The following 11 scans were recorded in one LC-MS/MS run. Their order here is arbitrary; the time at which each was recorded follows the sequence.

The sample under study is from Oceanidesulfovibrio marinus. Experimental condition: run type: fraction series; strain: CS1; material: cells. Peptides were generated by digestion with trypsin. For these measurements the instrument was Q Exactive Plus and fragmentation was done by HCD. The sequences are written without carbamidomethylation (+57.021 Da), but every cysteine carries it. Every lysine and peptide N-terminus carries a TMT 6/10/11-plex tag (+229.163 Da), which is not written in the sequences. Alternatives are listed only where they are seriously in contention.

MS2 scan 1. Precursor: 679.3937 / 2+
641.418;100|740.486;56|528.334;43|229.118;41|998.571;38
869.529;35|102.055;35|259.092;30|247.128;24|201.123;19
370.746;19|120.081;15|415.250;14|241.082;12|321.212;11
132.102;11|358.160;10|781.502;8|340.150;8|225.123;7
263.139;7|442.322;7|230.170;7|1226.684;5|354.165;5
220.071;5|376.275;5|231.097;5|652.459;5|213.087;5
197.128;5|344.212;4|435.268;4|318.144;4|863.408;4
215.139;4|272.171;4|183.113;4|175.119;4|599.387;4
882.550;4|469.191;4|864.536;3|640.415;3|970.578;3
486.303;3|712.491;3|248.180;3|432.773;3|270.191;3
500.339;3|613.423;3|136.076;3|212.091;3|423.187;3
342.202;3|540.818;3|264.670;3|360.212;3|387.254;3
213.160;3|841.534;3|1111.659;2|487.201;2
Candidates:
* NALLVEELDI, very high, 99%
What each peak is: 132.102: y1 +I | 247.128: y2 +D | 360.212: y3 +L | 344.212: b1 +N | 415.250: b2 +A | 528.334: b3 +L | 641.418: b4 +L | 740.486: b5 +V | 869.529: b6 +E | 998.571: b7 +E | 1111.659: b8 +L | 1226.684: b9 +D | 229.118: y2-H2O | 342.202: y3-H2O | 387.254: a2 | 500.339: a3 | 613.423: a4 | 712.491: a5 | 841.534: a6 | 970.578: a7 | 213.160: int(LV) | 231.097: int(EE-CO) | 241.082: int(EE-H2O) | 259.092: int(EE) | 340.150: int(VEE-H2O) | 358.160: int(VEE) | 487.201: int(EELD) | 102.055: Imm-E | 230.170: tag ion
Retention time: 56.8 min

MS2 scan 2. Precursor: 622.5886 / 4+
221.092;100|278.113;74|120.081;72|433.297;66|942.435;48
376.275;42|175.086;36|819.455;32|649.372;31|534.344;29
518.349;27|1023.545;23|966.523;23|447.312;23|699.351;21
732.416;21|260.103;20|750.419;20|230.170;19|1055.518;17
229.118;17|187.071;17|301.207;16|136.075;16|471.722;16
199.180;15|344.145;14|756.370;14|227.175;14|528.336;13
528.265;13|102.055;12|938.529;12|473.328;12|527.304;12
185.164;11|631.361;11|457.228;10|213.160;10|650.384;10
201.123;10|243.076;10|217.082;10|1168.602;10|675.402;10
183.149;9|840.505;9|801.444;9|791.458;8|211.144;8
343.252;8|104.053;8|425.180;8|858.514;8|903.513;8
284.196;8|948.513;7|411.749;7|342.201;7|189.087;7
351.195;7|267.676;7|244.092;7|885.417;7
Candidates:
* APEGDGEGLLIVEDLTDTGK, very high, 99%
What each peak is: 376.275: y1 +K | 433.297: y2 +G | 534.344: y3 +T | 267.676: y3++ | 649.372: y4 +D | 750.419: y5 +T | 301.207: b1 +A | 527.304: b3 +PE | 699.351: b5 +GD | 756.370: b6 +G | 885.417: b7 +E | 942.435: b8 +G | 1055.518: b9 +L | 1168.602: b10 +L | 631.361: y4-H2O | 244.092: int(GEG) | 284.196: int(GLL) | 342.201: int(IVE) | 344.145: int(VED) | 457.228: int(IVED) | 102.055: Imm-E | 230.170: tag ion
Retention time: 54.7 min

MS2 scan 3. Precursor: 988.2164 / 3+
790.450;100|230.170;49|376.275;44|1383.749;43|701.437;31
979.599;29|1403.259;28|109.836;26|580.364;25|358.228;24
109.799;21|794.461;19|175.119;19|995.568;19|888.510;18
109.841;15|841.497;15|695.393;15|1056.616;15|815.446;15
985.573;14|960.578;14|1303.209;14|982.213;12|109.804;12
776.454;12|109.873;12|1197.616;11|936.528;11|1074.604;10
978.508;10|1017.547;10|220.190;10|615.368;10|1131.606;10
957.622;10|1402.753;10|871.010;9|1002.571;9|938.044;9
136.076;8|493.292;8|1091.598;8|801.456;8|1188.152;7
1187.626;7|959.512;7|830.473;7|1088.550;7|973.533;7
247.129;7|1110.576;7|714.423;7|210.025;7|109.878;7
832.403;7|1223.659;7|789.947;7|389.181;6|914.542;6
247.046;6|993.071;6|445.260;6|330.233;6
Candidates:
* QSGLAEYLMKPVVEEELAQTIR, very high, 99%
What each peak is: 175.119: y1 +R | 701.437: y6 | 830.473: y7 +E | 959.512: y8 +E | 1088.550: y9 +E | 1187.626: y10 +V | 1383.749: y12 +PV | 871.010: y13++ +K | 936.528: y14++ +M | 993.071: y15++ +L | 1074.604: y16++ +Y | 1303.209: y21++ | 358.228: b1 +Q | 445.260: b2 +S | 615.368: b4 +GL | 815.446: b6 +AE | 978.508: b7 +Y | 1091.598: b8 +L | 790.450: b10++ +MK | 888.510: b12++ +PV | 938.044: b13++ +V | 1002.571: b14++ +E | 1131.606: b16++ +EE | 1188.152: b17++ +L | 1223.659: b18++ +A | 330.233: a1 | 982.213: precursor-H2O+++ | 136.076: Imm-Y | 230.170: tag ion
Retention time: 56.3 min

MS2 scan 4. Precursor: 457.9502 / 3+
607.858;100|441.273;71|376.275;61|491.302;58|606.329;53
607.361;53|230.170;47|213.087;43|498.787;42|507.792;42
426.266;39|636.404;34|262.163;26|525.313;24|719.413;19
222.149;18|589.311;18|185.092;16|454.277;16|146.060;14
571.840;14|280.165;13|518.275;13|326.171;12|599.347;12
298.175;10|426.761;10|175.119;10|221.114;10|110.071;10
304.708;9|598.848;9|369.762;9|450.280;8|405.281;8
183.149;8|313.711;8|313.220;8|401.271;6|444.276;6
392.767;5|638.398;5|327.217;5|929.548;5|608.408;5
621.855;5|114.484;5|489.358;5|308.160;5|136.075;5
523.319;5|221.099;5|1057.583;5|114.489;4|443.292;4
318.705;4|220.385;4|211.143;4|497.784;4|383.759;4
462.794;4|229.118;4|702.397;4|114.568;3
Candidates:
* GRPLLDDK, very high, 99%
What each peak is: 376.275: y1 +K | 491.302: y2 +D | 606.329: y3 +D | 719.413: y4 +L | 929.548: y6 +PL | 443.292: b2 +GR | 222.149: b2++ | 327.217: b4++ +PL | 383.759: b5++ +L | 441.273: b6++ +D | 498.787: b7++ +D | 426.266: b2-NH3 | 523.319: b3-NH3 | 262.163: b3-NH3++ | 636.404: b4-NH3 | 318.705: b4-NH3++ | 183.149: int(PL-CO) | 211.143: int(PL) | 229.118: int(LD) | 230.170: tag ion
Retention time: 21.3 min

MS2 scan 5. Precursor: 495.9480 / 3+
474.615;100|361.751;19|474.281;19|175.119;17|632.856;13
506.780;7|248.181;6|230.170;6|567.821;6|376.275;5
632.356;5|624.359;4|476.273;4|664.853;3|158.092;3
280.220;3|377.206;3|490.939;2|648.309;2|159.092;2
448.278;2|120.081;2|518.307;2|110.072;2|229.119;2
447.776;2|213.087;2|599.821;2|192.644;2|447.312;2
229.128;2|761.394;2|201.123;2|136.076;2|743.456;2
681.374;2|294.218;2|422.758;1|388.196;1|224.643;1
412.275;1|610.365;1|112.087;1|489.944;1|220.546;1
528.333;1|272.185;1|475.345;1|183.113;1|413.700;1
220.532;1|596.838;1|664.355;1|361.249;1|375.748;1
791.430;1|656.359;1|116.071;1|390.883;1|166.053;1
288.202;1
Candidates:
* KYM[+15.9949]DWLR, very high, 98%
What each peak is: 175.119: y1 +R | 288.202: y2 +L | 474.281: y3 +W | 294.218: b1++ +K | 375.748: b2++ +Y | 506.780: b4++ +M[+15.9949]D | 599.821: b5++ +W | 656.359: b6++ +L | 158.092: y1-NH3 | 229.128: y3-NH3++ | 474.615: precursor-CH4SO+++ | 489.944: precursor-H2O+++ | 112.087: Imm-R-NH3 | 136.076: Imm-Y | 159.092: Imm-W | 230.170: tag ion
Retention time: 29.8 min

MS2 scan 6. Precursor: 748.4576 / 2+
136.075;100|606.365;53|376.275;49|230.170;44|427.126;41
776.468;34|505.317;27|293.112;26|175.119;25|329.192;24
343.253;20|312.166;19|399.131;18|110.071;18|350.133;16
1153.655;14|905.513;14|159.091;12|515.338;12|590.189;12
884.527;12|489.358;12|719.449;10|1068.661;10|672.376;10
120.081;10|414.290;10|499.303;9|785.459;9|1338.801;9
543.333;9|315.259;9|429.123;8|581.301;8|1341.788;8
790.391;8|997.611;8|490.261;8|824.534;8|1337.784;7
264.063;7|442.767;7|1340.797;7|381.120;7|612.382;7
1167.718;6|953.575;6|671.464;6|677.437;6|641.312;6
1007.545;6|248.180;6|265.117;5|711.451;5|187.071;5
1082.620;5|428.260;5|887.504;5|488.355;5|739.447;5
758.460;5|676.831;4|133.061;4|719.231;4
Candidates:
* LAEELVLAVPGR, very high, 99%
What each peak is: 175.119: y1 +R | 329.192: y3 +PG | 428.260: y4 +V | 499.303: y5 +A | 612.382: y6 +L | 711.451: y7 +V | 824.534: y8 +L | 953.575: y9 +E | 1082.620: y10 +E | 1153.655: y11 +A | 343.253: b1 +L | 414.290: b2 +A | 543.333: b3 +E | 672.376: b4 +E | 785.459: b5 +L | 884.527: b6 +V | 997.611: b7 +L | 1167.718: b9 +AV | 312.166: y3-NH3 | 315.259: a1 | 515.338: a3 | 739.447: precursor-H2O++ | 230.170: tag ion
Retention time: 50.0 min

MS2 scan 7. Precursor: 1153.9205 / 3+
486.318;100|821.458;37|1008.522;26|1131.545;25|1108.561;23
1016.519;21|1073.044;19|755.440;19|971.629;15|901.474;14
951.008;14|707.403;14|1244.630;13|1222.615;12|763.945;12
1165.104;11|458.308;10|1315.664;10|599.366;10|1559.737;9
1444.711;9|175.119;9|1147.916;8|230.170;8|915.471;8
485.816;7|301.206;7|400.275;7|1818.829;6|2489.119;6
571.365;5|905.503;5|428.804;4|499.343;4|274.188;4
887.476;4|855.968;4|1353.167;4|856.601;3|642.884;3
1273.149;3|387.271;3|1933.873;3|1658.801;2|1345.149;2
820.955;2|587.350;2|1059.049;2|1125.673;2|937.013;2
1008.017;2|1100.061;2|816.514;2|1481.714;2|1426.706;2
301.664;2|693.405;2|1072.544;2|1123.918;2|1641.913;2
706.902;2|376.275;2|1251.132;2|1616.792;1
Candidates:
* AVVKDPESELDCVDEAIDTCPAEAIVR, very high, 99%
What each peak is: 175.119: y1 +R | 274.188: y2 +V | 387.271: y3 +I | 458.308: y4 +A | 587.350: y5 +E | 755.440: y7 +PA | 915.471: y8 +C | 1016.519: y9 +T | 1131.545: y10 +D | 1244.630: y11 +I | 1315.664: y12 +A | 1444.711: y13 +E | 1559.737: y14 +D | 1658.801: y15 +V | 1818.829: y16 +C | 1933.873: y17 +D | 2489.119: y22 | 301.206: b1 +A | 400.275: b2 +V | 499.343: b3 +V | 856.601: b4 +K | 428.804: b4++ | 971.629: b5 +D | 486.318: b5++ | 599.366: b7++ +PE | 642.884: b8++ +S | 707.403: b9++ +E | 763.945: b10++ +L | 1641.913: b11 +D | 821.458: b11++ | 901.474: b12++ +C | 951.008: b13++ +V | 1008.522: b14++ +D | 1073.044: b15++ +E | 1108.561: b16++ +A | 1165.104: b17++ +I | 1222.615: b18++ +D | 1273.149: b19++ +T | 1353.167: b20++ +C | 1426.706: y13-H2O | 1147.916: precursor-H2O+++ | 230.170: tag ion
Retention time: 48.0 min

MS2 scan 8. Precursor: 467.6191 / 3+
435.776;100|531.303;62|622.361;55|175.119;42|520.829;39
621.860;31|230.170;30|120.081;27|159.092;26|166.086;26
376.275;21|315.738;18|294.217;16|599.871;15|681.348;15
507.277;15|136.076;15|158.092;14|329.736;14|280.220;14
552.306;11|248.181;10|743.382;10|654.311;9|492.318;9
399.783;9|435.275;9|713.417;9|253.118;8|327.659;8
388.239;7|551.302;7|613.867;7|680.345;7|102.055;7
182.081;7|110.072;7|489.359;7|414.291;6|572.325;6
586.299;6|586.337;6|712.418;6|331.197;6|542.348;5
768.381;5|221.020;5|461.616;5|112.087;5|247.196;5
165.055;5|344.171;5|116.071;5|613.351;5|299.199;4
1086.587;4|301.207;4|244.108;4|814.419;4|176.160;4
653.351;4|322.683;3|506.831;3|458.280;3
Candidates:
* KAPDLGWR, very high, 99%
What each peak is: 175.119: y1 +R | 531.303: y4 +LGW | 743.382: y6 +PD | 814.419: y7 +A | 294.217: b1++ +K | 329.736: b2++ +A | 435.776: b4++ +PD | 492.318: b5++ +L | 520.829: b6++ +G | 613.867: b7++ +W | 158.092: y1-NH3 | 344.171: y2-NH3 | 461.616: precursor-H2O+++ | 244.108: int(GW) | 112.087: Imm-R-NH3 | 159.092: Imm-W | 230.170: tag ion
Retention time: 27.0 min

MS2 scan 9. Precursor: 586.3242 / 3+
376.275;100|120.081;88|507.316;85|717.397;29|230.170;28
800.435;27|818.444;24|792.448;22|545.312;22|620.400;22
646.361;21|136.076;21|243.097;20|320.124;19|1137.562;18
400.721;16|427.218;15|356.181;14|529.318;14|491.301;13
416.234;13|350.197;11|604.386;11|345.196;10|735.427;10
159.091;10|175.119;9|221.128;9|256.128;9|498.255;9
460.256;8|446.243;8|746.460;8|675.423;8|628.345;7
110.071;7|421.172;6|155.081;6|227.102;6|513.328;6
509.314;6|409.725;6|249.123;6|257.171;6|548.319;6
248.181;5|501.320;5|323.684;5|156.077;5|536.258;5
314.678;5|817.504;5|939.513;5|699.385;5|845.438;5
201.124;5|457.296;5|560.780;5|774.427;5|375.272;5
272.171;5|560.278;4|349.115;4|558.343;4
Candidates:
* DTVTATFGDLMK, very high, 99%
What each peak is: 376.275: y1 +K | 507.316: y2 +M | 620.400: y3 +L | 735.427: y4 +D | 792.448: y5 +G | 939.513: y6 +F | 345.196: b1 +D | 446.243: b2 +T | 545.312: b3 +V | 646.361: b4 +T | 717.397: b5 +A | 818.444: b6 +T | 1137.562: b9 +FGD | 628.345: b4-H2O | 699.385: b5-H2O | 800.435: b6-H2O | 201.124: int(TV) | 221.128: int(TF-CO) | 249.123: int(TF) | 320.124: int(FGD) | 421.172: int(TFGD) | 120.081: Imm-F | 230.170: tag ion
Retention time: 47.4 min

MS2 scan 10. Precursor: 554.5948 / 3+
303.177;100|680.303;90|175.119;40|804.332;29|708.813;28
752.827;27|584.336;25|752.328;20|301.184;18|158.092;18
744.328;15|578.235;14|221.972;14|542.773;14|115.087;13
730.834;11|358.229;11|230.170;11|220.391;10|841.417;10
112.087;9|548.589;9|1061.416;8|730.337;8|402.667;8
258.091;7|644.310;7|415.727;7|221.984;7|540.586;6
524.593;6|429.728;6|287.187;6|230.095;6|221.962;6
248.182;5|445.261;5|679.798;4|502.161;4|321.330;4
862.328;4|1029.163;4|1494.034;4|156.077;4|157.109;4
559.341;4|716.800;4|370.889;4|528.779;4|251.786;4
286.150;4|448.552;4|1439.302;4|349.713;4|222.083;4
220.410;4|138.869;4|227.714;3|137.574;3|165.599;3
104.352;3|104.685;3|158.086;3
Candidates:
* QSRPCPECDGAR, very high, 99%
What each peak is: 175.119: y1 +R | 303.177: y3 +GA | 578.235: y5 +CD | 804.332: y7 +PE | 402.667: y7++ | 1061.416: y9 +PC | 358.229: b1 +Q | 445.261: b2 +S | 301.184: b3++ +R | 349.713: b4++ +P | 429.728: b5++ +C | 542.773: b7++ +PE | 680.303: b9++ +CD | 708.813: b10++ +G | 744.328: b11++ +A | 157.109: y1-H2O | 158.092: y1-NH3 | 286.150: y3-NH3 | 584.336: b3-NH3 | 841.417: b5-NH3 | 548.589: precursor-H2O+++ | 230.095: int(PC-CO) | 258.091: int(PC) | 502.161: int(PECD) | 112.087: Imm-R-NH3 | 230.170: tag ion
Retention time: 5.7 min

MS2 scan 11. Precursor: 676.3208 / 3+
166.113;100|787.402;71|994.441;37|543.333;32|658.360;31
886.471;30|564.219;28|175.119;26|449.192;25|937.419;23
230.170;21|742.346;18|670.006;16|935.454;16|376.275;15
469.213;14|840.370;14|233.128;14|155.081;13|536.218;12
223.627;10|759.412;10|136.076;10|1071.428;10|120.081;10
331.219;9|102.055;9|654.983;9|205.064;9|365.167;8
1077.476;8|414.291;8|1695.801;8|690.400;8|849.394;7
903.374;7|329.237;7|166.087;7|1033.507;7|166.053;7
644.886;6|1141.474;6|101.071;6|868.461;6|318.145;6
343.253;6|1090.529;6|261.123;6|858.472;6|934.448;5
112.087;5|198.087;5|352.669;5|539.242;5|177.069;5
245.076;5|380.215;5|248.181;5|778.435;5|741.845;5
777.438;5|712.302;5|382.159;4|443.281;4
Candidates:
* LAEDEVM[+15.9949]GPYLDNCR, very high, 99%
What each peak is: 175.119: y1 +R | 449.192: y3 +NC | 564.219: y4 +D | 840.370: y6 +YL | 937.419: y7 +P | 469.213: y7++ | 994.441: y8 +G | 1141.474: y9 +M[+15.9949] | 343.253: b1 +L | 414.291: b2 +A | 543.333: b3 +E | 658.360: b4 +D | 787.402: b5 +E | 886.471: b6 +V | 1033.507: b7 +M[+15.9949] | 1090.529: b8 +G | 1077.476: y9-CH4SO | 868.461: b6-H2O | 759.412: a5 | 858.472: a6 | 654.983: precursor-CH4SO+++ | 155.081: int(GP) | 177.069: int(M[+15.9949]G-CO) | 205.064: int(M[+15.9949]G) | 233.128: int(PY-CO) | 245.076: int(ED) | 261.123: int(PY) | 318.145: int(GPY) | 102.055: Imm-E | 112.087: Imm-R-NH3 | 136.076: Imm-Y | 230.170: tag ion
Retention time: 32.7 min